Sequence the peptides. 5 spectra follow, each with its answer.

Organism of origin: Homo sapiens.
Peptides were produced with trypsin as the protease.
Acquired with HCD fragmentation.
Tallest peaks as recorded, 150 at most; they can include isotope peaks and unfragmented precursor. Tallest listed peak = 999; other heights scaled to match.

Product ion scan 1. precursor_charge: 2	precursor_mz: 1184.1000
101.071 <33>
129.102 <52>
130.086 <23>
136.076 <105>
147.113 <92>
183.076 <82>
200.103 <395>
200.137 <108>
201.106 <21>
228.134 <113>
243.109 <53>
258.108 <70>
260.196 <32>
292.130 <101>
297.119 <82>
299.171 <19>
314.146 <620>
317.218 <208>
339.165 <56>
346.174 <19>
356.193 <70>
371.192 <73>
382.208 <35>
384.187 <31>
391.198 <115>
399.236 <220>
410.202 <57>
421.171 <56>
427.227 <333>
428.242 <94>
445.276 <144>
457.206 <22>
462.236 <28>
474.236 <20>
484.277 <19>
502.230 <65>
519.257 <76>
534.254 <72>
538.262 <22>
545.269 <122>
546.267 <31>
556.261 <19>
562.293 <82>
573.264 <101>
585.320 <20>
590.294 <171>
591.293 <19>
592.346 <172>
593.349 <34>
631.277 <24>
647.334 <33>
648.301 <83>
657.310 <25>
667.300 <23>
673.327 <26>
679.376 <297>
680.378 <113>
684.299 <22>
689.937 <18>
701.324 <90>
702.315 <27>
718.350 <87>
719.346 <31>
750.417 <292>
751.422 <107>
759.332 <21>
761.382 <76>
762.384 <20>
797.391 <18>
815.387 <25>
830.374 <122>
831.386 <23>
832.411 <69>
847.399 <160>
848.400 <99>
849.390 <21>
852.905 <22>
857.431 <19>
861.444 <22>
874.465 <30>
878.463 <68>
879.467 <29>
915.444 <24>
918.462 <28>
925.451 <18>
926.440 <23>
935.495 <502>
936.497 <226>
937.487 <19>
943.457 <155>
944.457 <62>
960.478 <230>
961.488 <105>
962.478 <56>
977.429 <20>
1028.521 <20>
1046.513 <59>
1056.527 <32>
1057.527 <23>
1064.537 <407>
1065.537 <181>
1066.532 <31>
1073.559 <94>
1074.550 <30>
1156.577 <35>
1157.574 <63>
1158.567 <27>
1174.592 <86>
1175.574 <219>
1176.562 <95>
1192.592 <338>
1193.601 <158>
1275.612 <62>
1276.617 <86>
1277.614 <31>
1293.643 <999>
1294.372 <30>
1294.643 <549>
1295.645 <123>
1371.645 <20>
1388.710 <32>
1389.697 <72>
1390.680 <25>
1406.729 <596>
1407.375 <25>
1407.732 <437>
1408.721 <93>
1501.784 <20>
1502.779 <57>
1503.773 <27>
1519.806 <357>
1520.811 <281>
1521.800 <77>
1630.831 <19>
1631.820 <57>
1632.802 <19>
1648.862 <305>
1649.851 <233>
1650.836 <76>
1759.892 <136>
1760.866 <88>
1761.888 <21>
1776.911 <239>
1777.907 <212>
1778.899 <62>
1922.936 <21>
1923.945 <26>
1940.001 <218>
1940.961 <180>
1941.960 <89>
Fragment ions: 147.113: y1 +K; 260.196: y2 +L; 317.218: y3 +G; 445.276: y4 +Q; 592.346: y5 +F; 679.376: y6 +S; 750.417: y7 +A; 878.463: y8 +Q; 935.495: y9 +G; 1064.537: y10 +E; 1192.592: y11 +Q; 1293.643: y12 +T; 647.334: y12++; 1406.729: y13 +L; 1519.806: y14 +L; 1648.862: y15 +E; 1776.911: y16 +Q; 1940.001: y17 +Y; 200.103: b2 +AQ; 314.146: b3 +N; 427.227: b4 +L; 590.294: b5 +Y; 718.350: b6 +Q; 847.399: b7 +E; 960.478: b8 +L; 1073.559: b9 +L; 129.102: y1-H2O; 130.086: y1-NH3; 861.444: y8-NH3; 918.462: y9-NH3; 1046.513: y10-H2O; 1175.574: y11-NH3; 1276.617: y12-NH3; 1388.710: y13-H2O; 1389.697: y13-NH3; 1501.784: y14-H2O; 1502.779: y14-NH3; 1630.831: y15-H2O; 1631.820: y15-NH3; 1759.892: y16-NH3; 1922.936: y17-NH3; 183.076: b2-NH3; 297.119: b3-NH3; 410.202: b4-NH3; 573.264: b5-NH3; 701.324: b6-NH3; 830.374: b7-NH3; 943.457: b8-NH3; 1056.527: b9-NH3; 1157.574: b10-NH3; 399.236: a4; 200.137: internal-NL-CO; 228.134: internal-NL; 243.109: internal-QN; 258.108: internal-QE; 292.130: internal-YQ; 299.171: internal-QGL; 356.193: internal-QNL; 371.192: internal-QEL; 391.198: internal-NLY; 421.171: internal-YQE; 484.277: internal-QELL; 519.257: internal-QNLY; 534.254: internal-LYQE; 101.071: imm Q; 136.076: imm Y; 201.106: b2 isotope; 591.293: b5 isotope; 593.349: y5 isotope; 680.378: y6 isotope; 751.422: y7 isotope; 848.400: b7 isotope; 879.467: y8 isotope; 936.497: y9 isotope; 944.457: b8-NH3 isotope; 961.488: b8 isotope; 1057.527: b9-NH3 isotope; 1065.537: y10 isotope; 1066.532: y10 2nd isotope; 1193.601: y11 isotope; 1277.614: y12-NH3 isotope; 1294.643: y12 isotope; 1295.645: y12 2nd isotope; 1407.732: y13 isotope; 1503.773: y14-NH3 isotope; 1520.811: y14 isotope; 1777.907: y16 isotope; 1778.899: y16 2nd isotope; 1923.945: y17-NH3 isotope
Interpretation: AQNLYQELLTQEGQASFQGLK selected as M+1
Match probability: 90%

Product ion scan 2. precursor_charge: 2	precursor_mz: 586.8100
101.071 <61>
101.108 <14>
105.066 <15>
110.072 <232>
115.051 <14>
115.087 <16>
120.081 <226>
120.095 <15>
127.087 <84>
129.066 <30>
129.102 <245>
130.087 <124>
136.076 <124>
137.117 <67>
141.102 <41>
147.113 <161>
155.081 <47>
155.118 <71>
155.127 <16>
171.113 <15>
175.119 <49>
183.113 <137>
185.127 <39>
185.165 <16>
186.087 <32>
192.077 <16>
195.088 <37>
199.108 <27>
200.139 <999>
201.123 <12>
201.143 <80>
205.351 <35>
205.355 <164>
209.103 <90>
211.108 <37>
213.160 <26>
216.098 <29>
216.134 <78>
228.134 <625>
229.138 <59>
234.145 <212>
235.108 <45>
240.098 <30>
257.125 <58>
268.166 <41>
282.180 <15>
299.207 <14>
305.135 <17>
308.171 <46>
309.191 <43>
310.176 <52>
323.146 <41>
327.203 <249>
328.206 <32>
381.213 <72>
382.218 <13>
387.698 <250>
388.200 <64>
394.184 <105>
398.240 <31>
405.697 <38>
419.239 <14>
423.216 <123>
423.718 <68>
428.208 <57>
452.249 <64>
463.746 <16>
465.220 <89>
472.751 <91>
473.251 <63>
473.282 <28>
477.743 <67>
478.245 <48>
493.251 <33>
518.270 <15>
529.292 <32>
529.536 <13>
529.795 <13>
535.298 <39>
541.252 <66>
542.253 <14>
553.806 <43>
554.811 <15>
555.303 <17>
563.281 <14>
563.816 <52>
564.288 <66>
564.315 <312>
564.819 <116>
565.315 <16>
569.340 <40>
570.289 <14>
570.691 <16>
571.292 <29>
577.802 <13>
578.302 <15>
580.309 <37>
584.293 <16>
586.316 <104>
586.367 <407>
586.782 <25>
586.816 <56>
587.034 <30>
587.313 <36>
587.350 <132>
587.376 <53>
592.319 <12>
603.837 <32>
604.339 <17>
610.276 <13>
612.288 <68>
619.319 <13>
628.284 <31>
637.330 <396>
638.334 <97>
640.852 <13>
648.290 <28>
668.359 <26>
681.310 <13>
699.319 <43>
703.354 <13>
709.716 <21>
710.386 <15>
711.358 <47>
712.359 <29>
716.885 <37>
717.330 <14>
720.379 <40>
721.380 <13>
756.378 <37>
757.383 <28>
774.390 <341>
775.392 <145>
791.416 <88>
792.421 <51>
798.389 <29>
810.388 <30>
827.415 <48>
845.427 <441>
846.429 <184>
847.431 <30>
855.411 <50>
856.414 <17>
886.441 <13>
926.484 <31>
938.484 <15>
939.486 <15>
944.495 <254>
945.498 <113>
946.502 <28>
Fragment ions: 147.113: y1 +K; 234.145: y2 +S; 381.213: y3 +F; 452.249: y4 +A; 580.309: y5 +Q; 637.330: y6 +G; 774.390: y7 +H; 387.698: y7++; 845.427: y8 +A; 423.216: y8++; 944.495: y9 +V; 472.751: y9++; 529.292: y10++ +L; 228.134: b2 +NL; 327.203: b3 +V; 398.240: b4 +A; 535.298: b5 +H; 592.319: b6 +G; 720.379: b7 +Q; 791.416: b8 +A; 938.484: b9 +F; 129.102: y1-H2O; 130.087: y1-NH3; 216.134: y2-H2O; 563.281: y5-NH3; 619.319: y6-H2O; 756.378: y7-H2O; 827.415: y8-H2O; 926.484: y9-H2O; 463.746: y9-H2O++; 211.108: b2-NH3; 309.191: b3-H2O; 310.176: b3-NH3; 518.270: b5-NH3; 703.354: b7-NH3; 200.139: a2; 299.207: a3; 577.802: prec-NH3++; 586.316: prec++; 171.113: internal-VA; 185.165: internal-LV-CO; 186.087: internal-GQ; 195.088: internal-HG; 209.103: internal-AH; 213.160: internal-LV; 235.108: internal-FS; 257.125: internal-GQA; 308.171: internal-VAH; 323.146: internal-HGQ; 394.184: internal-AHGQ; 101.071: imm Q; 101.108: imm K; 110.072: imm H; 120.081: imm F; 201.143: a2 isotope; 229.138: b2 isotope; 328.206: b3 isotope; 382.218: y3 isotope; 388.200: y7++ isotope; 423.718: y8++ isotope; 473.251: y9++ isotope; 529.795: y10++ isotope; 564.288: y5-NH3 isotope; 578.302: prec-NH3++ isotope; 586.816: prec++ isotope; 587.313: prec++ 2nd isotope; 638.334: y6 isotope; 721.380: b7 isotope; 757.383: y7-H2O isotope; 775.392: y7 isotope; 792.421: b8 isotope; 846.429: y8 isotope; 847.431: y8 2nd isotope; 939.486: b9 isotope; 945.498: y9 isotope; 946.502: y9 2nd isotope
Interpretation: NLVAHGQAFSK selected as M+1
Match probability: 90%

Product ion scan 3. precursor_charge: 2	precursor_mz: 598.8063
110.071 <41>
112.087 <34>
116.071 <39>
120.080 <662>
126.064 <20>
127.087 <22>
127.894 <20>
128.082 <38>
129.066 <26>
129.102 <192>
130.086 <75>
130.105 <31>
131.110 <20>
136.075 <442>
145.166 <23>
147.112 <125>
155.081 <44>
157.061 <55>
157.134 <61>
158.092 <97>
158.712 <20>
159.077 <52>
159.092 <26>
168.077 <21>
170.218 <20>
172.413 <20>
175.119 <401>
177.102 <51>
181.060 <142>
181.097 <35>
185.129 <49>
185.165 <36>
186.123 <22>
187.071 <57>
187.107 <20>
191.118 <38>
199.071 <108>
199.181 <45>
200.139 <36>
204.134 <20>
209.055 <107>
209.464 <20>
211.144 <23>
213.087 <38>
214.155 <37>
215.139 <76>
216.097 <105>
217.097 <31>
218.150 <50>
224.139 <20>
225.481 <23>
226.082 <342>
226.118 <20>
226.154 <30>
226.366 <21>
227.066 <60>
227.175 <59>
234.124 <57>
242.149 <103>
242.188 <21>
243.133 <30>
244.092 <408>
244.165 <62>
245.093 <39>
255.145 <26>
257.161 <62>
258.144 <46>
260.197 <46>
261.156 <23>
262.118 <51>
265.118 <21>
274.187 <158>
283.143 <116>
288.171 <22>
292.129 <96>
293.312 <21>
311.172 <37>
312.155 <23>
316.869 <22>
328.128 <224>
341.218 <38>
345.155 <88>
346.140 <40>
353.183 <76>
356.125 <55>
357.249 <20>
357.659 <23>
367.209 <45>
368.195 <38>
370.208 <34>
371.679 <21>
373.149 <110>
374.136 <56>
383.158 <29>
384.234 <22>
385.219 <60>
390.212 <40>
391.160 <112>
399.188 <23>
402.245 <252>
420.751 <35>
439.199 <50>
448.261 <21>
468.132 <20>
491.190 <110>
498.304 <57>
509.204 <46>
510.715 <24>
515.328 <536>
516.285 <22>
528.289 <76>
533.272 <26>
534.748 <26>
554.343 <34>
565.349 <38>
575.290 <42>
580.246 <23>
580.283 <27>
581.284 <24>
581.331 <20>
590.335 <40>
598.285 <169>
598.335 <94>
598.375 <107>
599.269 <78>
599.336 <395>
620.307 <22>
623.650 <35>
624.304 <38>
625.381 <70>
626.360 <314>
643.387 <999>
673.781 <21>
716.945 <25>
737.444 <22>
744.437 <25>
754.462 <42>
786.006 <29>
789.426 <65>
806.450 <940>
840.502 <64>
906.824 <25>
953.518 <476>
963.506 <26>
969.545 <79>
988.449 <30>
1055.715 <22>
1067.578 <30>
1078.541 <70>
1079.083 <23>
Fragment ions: 175.119: y1 +R; 274.187: y2 +V; 402.245: y3 +Q; 515.328: y4 +L; 643.387: y5 +Q; 806.450: y6 +Y; 953.518: y7 +F; 244.092: b2 +EN; 391.160: b3 +F; 158.092: y1-NH3; 257.161: y2-NH3; 384.234: y3-H2O; 385.219: y3-NH3; 498.304: y4-NH3; 626.360: y5-NH3; 789.426: y6-NH3; 226.082: b2-H2O; 227.066: b2-NH3; 373.149: b3-H2O; 374.136: b3-NH3; 216.097: a2; 214.155: internal-QL-CO; 234.124: internal-NF-CO; 242.149: internal-QL; 262.118: internal-NF; 292.129: internal-YQ; 341.218: internal-LQV; 370.208: internal-QLQ; 439.199: internal-FYQ; 533.272: internal-YQLQ; 112.087: imm R-NH3; 120.080: imm F; 136.075: imm Y; 245.093: b2 isotope
Interpretation: ENFYQLQVR
Match probability: 99%

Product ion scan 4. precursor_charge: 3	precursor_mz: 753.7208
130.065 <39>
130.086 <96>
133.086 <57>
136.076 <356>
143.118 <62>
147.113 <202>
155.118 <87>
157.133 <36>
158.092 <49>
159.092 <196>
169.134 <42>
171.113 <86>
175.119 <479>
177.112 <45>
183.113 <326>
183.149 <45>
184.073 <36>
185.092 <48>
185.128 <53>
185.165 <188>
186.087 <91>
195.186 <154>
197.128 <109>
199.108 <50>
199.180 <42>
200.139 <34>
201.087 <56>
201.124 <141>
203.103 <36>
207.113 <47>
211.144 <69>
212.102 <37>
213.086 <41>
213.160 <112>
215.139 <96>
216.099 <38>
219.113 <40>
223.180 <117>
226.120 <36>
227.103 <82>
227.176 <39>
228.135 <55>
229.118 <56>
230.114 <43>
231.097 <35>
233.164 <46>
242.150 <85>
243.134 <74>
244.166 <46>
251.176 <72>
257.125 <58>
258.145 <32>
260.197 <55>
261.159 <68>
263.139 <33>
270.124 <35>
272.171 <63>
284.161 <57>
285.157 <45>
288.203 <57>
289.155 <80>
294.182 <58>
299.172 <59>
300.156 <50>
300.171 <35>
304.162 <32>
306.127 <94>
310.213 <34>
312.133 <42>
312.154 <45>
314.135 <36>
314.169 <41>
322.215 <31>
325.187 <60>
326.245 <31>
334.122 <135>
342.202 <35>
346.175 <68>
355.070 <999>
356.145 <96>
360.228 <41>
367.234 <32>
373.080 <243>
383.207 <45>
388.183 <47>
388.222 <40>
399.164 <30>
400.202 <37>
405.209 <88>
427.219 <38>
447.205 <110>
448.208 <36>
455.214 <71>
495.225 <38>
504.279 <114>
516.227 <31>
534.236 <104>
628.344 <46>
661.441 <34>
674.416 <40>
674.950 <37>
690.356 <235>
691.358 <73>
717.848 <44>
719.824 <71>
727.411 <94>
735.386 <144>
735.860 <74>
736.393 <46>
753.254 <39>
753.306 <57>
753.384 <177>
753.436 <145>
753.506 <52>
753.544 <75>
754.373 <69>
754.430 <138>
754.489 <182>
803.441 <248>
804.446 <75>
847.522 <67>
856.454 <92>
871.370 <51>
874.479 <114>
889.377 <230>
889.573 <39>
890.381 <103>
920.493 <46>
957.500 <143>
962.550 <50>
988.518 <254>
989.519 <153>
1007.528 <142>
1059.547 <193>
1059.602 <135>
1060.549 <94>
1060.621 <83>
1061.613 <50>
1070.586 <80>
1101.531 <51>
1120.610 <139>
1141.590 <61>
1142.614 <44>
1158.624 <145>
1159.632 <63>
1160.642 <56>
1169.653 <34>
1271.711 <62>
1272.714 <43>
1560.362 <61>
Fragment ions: 175.119: y1 +R; 304.162: y2 +E; 405.209: y3 +T; 504.279: y4 +V; 690.356: y5 +W; 803.441: y6 +L; 874.479: y7 +A; 988.518: y8 +N; 1158.624: y10 +VA; 1271.711: y11 +L; 334.122: b2 +M[+15.9949]W; 447.205: b3 +L; 534.236: b4 +S; 889.377: b7 +PEE; 1101.531: b9 +VL; 158.092: y1-NH3; 388.183: y3-NH3; 1141.590: y10-NH3; 270.124: b2-CH4SO; 383.207: b3-CH4SO; 516.227: b4-H2O; 871.370: b7-H2O; 306.127: a2; 257.125: internal-ANA; 285.157: internal-VAN; 299.172: internal-NAL; 314.135: internal-SPE; 342.202: internal-EVL; 356.145: internal-PEE; 427.219: internal-LSPE; 455.214: internal-PEEV; 159.092: imm W; 448.208: b3 isotope; 691.358: y5 isotope; 804.446: y6 isotope; 890.381: b7 isotope; 989.519: y8 isotope; 1159.632: y10 isotope; 1160.642: y10 2nd isotope; 1272.714: y11 isotope
Interpretation: M[+15.9949]WLSPEEVLVANALWVTER
Match probability: 99%

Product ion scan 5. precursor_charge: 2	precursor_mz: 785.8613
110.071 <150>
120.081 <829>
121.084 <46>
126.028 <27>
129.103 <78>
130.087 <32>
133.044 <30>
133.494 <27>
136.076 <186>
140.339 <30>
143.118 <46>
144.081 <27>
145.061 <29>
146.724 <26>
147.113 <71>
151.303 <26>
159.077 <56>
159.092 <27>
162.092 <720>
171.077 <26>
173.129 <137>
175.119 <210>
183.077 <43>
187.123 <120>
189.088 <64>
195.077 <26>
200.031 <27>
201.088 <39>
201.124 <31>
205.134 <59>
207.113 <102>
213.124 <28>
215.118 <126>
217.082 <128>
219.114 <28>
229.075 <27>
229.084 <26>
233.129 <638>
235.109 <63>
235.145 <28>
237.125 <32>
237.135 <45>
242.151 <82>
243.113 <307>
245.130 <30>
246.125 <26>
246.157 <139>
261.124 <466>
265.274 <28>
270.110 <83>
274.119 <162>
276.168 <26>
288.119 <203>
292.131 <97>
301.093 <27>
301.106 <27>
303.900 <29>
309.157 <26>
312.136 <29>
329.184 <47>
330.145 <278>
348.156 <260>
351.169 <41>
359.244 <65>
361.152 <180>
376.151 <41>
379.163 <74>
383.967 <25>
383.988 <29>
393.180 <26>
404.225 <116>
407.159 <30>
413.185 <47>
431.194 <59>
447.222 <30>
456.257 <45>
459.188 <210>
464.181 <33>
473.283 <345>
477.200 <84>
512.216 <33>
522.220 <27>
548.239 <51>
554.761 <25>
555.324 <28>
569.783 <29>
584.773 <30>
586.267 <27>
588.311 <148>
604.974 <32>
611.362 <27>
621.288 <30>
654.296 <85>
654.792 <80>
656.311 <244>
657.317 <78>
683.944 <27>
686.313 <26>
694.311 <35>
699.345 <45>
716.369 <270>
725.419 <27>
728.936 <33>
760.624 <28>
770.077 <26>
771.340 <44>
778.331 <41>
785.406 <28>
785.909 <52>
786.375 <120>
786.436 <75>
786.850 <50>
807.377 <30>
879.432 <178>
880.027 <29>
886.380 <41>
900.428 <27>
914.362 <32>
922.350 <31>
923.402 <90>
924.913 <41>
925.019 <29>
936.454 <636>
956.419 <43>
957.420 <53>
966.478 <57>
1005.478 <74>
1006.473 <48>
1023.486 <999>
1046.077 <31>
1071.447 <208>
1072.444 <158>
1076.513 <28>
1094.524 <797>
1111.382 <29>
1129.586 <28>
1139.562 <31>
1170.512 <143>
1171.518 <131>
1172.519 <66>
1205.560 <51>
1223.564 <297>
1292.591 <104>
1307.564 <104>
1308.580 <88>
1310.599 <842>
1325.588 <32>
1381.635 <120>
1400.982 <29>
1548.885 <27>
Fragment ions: 175.119: y1 +R; 246.157: y2 +A; 359.244: y3 +I; 473.283: y4 +N; 588.311: y5 +D; 716.369: y6 +Q; 879.432: y7 +Y; 936.454: y8 +G; 1023.486: y9 +S; 1094.524: y10 +A; 1223.564: y11 +E; 1310.599: y12 +S; 1381.635: y13 +A; 261.124: b2 +[+42.0106]-FA; 348.156: b3 +S; 477.200: b4 +E; 548.239: b5 +A; 456.257: y4-NH3; 699.345: y6-NH3; 1005.478: y9-H2O; 1076.513: y10-H2O; 1205.560: y11-H2O; 1292.591: y12-H2O; 243.113: b2-H2O; 330.145: b3-H2O; 459.188: b4-H2O; 1307.564: b12-H2O; 162.092: a1; 233.129: a2; 145.061: internal-SG; 159.077: internal-AS; 183.077: internal-EA-H2O; 189.088: internal-SE-CO; 201.088: internal-EA; 217.082: internal-SE; 270.110: internal-ASE-H2O; 288.119: internal-ASE; 292.131: internal-YQ; 379.163: internal-ASGY; 407.159: internal-YQD; 464.181: internal-GYQD; 120.081: imm F; 136.076: imm Y; 121.084: imm F isotope; 1006.473: y9-H2O isotope
Interpretation: [+42.0106]-FASEASGYQDNIAR
Match probability: 99%